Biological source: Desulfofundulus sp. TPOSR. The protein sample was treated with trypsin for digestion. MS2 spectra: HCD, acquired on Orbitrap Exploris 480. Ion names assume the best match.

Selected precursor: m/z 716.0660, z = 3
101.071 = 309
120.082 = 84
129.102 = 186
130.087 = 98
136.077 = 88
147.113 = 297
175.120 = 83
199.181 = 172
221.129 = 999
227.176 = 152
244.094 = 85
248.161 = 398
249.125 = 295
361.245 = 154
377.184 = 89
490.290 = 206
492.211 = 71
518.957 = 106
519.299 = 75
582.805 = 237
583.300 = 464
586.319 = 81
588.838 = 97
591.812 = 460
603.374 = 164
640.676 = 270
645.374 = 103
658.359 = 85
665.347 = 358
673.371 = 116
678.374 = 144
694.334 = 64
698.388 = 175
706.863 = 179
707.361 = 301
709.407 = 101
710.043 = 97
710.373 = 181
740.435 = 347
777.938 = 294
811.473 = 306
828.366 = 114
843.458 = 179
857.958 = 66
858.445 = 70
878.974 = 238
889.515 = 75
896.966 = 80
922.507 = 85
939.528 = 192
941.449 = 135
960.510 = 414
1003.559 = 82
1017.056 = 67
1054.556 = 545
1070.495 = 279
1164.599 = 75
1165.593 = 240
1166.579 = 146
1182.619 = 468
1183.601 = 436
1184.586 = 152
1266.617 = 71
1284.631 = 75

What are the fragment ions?
147.113 y1, 588.838 y10^2+, 645.374 y11^2+, 709.407 y12^2+, 777.938 y13^2+, 843.458 y14^2+, 878.974 y15^2+, 586.319 y15^3+, 960.510 y16^2+, 640.676 y16^3+, 1017.056 y17^2+, 678.374 y17^3+, 227.176 b2, 129.102 y1-H2O, 130.087 y1-NH3, 199.181 a2, 101.071 imm. Q, 136.077 imm. Y

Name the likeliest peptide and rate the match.
ILYAMHQLGLTPDRPHRK
Chance of being right: 99%
Lower-ranked matches: -
Probable co-eluting peptide: TFQDQAHLEITK (2+), giving 248.161 y2, 249.125 b2, 361.245 y3, 377.184 b3, 490.290 y4, 492.211 b4, 603.374 y5, 740.435 y6, 811.473 y7, 828.366 b7, 939.528 y8, 941.449 b8, 1054.556 y9, 1070.495 b9, 1182.619 y10, 1284.631 b11